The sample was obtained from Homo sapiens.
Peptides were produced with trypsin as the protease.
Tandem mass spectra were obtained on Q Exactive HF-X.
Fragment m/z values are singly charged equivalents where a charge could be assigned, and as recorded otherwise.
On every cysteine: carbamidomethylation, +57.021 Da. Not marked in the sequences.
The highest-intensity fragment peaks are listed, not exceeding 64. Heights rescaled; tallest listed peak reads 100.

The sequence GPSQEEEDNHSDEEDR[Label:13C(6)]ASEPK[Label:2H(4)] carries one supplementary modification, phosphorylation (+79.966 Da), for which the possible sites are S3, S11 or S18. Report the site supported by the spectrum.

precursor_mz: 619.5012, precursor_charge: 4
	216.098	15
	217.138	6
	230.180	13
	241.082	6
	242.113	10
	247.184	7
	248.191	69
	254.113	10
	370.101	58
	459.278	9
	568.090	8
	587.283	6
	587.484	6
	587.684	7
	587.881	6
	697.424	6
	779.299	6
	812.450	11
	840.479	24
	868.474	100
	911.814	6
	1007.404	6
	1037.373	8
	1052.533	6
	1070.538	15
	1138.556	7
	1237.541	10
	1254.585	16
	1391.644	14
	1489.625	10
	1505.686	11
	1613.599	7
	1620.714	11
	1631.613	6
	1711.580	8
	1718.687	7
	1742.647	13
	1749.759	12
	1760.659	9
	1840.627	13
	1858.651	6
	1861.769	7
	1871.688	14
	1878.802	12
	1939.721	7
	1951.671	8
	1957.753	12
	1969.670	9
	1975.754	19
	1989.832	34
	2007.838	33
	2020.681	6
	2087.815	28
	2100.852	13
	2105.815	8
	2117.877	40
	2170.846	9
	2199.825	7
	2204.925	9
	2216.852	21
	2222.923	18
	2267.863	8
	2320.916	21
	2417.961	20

Placement on S11 fits y6 at 697.424, y7 at 812.450 and y9 at 1070.538; placement on S18 does not. Supporting ion data: b3 at 242.113, y12 at 1489.625 and y17 at 2105.815. Fit: S11, not S3. S11 is the site: GPSQEEEDNHS[Phospho]DEEDR[Label:13C(6)]ASEPK[Label:2H(4)].

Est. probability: 0.98
Annotation: 248.191 (y2), 2007.838 (y17-H3PO4), 2087.815 (y17-H2O), 2216.852 (y18-NH3), 2320.916 (y19), 2417.961 (y20), 2222.923 (y19-H3PO4), 1254.585 (y11-H3PO4), 1070.538 (y9), 1391.644 (y12-H3PO4), 230.180 (y2-H2O), 1749.759 (y15-H3PO4), 1878.802 (y16-H3PO4), 1505.686 (y13-H3PO4), 812.450 (y7), 1620.714 (y14-H3PO4), 242.113 (b3), 1489.625 (y12), 2105.815 (y17), 1718.687 (y14), 1052.533 (y9-H2O), 697.424 (y6)